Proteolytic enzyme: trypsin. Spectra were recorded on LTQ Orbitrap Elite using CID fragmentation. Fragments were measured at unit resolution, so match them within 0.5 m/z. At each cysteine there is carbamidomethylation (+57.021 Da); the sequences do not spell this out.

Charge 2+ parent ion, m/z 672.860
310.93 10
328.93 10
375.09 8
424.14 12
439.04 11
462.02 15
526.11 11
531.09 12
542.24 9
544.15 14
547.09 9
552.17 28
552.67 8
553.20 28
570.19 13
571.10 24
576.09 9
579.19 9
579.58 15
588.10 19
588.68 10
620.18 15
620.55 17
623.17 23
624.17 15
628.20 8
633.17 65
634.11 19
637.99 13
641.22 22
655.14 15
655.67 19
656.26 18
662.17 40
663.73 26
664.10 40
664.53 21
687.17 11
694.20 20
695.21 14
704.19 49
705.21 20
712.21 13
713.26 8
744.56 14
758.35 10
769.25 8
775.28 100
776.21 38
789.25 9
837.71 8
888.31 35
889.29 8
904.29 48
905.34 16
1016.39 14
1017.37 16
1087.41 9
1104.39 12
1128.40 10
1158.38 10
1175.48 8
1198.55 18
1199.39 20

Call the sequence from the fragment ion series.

The precursor sits at m/z 672.860 with charge 2+, so the neutral mass is 1343.705 Da.

The y ions, taken from the C-terminus, build up from water plus a proton (19.018):
y ion 375.09: +356.07 = an unassigned stretch
y ion 462.02: +86.93 = S
y ion 576.09: +114.07 = N
y ion 633.17: +57.08 = G
y ion 704.19: +71.02 = A
y ion 775.28: +71.09 = A
y ion 888.31: +113.03 = L/I
y ion 1016.39: +128.08 = K/Q
y ion 1087.41: +71.02 = A
y ion 1158.38: +70.97 = A
From: last y ion; to: whole peptide (MH+); difference: 186.33 = possibly W, or A + D, or E + G, or S + V

Series: b; read from: N-terminus; start: a proton (1.007):
b ion 328.93: +327.92 = an unassigned stretch
b ion 570.19: +241.26 = possibly K/Q + L/I
b ion 641.22: +71.03 = A
b ion 712.21: +70.99 = A
b ion 769.25: +57.04 = G
b ion 1198.55: +429.30 = an unassigned stretch
Subtract the last b ion from the whole peptide (MH+, less water): 128.15 = K/Q

b 1198.55 plus y 375.09 differs from the neutral mass plus two protons by 227.92 = possibly D + L/I, or E + V, or M + P, or N + N

Together the steps give [gap 186.33]AA(K/Q)LAAGNS[gap 227.92](K/Q), with each open stretch written as its mass. I and L are not distinguished.

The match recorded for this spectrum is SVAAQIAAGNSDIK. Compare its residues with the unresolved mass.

The gap of 186.33 is SV, calculated 186.100.
The gap of 227.92 is DI, calculated 228.111.
Total: 1343.704 Da calculated, 1343.705 Da from the precursor.

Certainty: almost certain, 99%
Assignments: 328.93 b4, 375.09 y3, 439.04 b5-H2O, 462.02 y4, 542.24 a6, 544.15 y11 2+, 552.17 b6-H2O, 553.20 b6-NH3, 570.19 b6, 576.09 y5, 623.17 b7-H2O, 633.17 y6, 634.11 y6 isotope, 641.22 b7, 664.10 precursor-H2O 2+, 687.17 y7-NH3, 694.20 b8-H2O, 704.19 y7, 705.21 y7 isotope, 712.21 b8, 713.26 b8 isotope, 769.25 b9, 775.28 y8, 776.21 y8 isotope, 888.31 y9, 889.29 y9 isotope, 1016.39 y10, 1087.41 y11, 1158.38 y12, 1198.55 b13